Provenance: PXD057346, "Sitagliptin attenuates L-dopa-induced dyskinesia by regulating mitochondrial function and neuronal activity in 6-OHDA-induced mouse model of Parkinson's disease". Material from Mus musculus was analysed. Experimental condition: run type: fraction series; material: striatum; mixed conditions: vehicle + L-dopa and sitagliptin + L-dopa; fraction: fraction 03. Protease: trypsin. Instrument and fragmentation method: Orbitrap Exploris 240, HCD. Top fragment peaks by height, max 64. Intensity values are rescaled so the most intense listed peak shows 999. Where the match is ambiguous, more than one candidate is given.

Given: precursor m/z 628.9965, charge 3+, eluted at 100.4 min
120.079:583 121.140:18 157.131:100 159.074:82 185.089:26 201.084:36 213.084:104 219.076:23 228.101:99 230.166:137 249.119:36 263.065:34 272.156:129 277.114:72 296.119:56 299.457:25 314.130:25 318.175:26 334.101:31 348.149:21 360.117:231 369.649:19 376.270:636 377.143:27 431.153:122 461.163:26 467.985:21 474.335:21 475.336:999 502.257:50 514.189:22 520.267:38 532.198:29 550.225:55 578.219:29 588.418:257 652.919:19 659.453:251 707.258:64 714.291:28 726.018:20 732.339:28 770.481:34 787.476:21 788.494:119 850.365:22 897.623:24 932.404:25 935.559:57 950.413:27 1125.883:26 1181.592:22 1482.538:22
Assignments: 120.079 [F immonium]; 159.074 [b2]; 185.089 [internal PD-28]; 201.084 [internal EA]; 213.084 [internal PD]; 219.076 [internal M[Oxidation]A]; 230.166 [whole tag]; 249.119 [internal FT]; 263.065 [internal DM[Oxidation]]; 272.156 [b3]; 277.114 [internal FE]; 296.119 [internal TPD-18]; 314.130 [internal TPD]; 318.175 [internal GLF]; 334.101 [internal DM[Oxidation]A]; 348.149 [internal AFE]; 360.117 [internal PDM[Oxidation]]; 376.270 [y1]; 431.153 [internal PDM[Oxidation]A]; 461.163 [internal TPDM[Oxidation]]; 475.336 [y2]; 502.257 [b5-18]; 520.267 [b5]; 578.219 [internal PDM[Oxidation]AF]; 588.418 [y3]; 659.453 [y4]; 707.258 [internal PDM[Oxidation]AFE]; 732.339 [b7]; 770.481 [y5-18]; 788.494 [y5]; 932.404 [b9-18]; 935.559 [y6]; 950.413 [b9]
Suggested sequence: TGLFTPDM[Oxidation]AFEAIVK[TMT6plex]
Match confidence: 99%
Modified residues: oxidation on M8 and a TMT 6/10/11-plex tag on K15 | Formula: C84[13C]4H138N17[15N]O25S | Precursor error: -12.1 ppm | Matched intensity: 87% | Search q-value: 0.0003 | Precursor neutral mass: 1883.968 Da | Residues whose order the peaks leave open: T1-G2, F4-T5, P6-D7, M8-A9